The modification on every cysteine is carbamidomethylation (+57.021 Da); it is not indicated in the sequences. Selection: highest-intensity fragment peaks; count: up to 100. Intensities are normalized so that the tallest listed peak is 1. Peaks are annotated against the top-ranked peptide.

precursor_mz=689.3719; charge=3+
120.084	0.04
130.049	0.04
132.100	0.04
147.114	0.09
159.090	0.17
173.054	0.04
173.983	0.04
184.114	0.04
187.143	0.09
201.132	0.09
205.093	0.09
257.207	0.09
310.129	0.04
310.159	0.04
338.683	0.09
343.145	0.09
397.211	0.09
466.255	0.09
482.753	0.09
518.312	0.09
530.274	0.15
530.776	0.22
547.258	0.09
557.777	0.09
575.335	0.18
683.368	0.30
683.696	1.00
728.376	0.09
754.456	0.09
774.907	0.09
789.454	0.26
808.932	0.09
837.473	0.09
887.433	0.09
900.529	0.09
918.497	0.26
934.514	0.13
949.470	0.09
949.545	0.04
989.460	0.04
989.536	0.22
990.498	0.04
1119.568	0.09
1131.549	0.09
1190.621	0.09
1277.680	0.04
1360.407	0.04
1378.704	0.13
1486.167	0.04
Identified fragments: 147.114 is y1 +K, 518.312 is y4 +WGK, 575.335 is y5 +G, 789.454 is y7 +TI, 918.497 is y8 +E, 989.536 is y9 +A, 808.932 is y15++, 1378.704 is b13, 774.907 is b15++ +IG, 547.258 is b5-H2O, 466.255 is b9-NH3++, 530.274 is b10-H2O++, 530.776 is b10-NH3++, 887.433 is b17-H2O++, 683.368 is precursor-H2O+++, 683.696 is precursor-NH3+++, 159.090 is Imm-W
ID: QALHDKLAAEAETIGWGKK
Reliability: fairly confident
Modified residues: none
Chemical formula: C92H148N26O28
Precursor mass error: -0.9 ppm
Explained intensity: 62%
Bonds covered: 8 of 18
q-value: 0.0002
Precursor neutral mass: 2065.094 Da
Order not shown by the fragments: Q1-H4, D5-E10, W16-K18

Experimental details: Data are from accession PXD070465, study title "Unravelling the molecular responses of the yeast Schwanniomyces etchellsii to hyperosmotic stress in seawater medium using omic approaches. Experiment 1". Recorded for this sample: organism: Schwanniomyces etchellsii; strain: CECT 11406; material: yeast cells. Protein digestion was performed with trypsin. The instrument used was TripleTOF 6600+.